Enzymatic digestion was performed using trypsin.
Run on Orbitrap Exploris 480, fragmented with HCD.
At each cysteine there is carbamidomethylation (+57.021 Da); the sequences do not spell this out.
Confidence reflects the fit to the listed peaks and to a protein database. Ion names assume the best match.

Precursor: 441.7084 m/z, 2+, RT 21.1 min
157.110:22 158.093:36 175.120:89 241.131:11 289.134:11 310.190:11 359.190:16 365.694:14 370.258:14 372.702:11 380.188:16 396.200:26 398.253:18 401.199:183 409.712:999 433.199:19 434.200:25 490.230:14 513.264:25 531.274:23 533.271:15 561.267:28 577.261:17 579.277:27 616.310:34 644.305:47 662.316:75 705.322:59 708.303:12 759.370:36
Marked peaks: y1 +R at 175.120, y5 at 579.277, b5 at 577.261, b5++ at 289.134, b6 +M at 708.303, y1-H2O at 157.110, y1-NH3 at 158.093, y3-H2O at 359.190, y4-H2O at 490.230, y6-CH4SO at 662.316, b5-CH4SO at 513.264, b6-CH4SO at 644.305, prec-CH4SO++ at 409.712, prec-NH3++ at 433.199
Candidate sequences: {"RM(+15.99)AMAMR": "low", "RMAMAM(+15.99)R": "low", "RMAM(+15.99)AMR": "very low"}
Measured neutral mass: 881.402 Da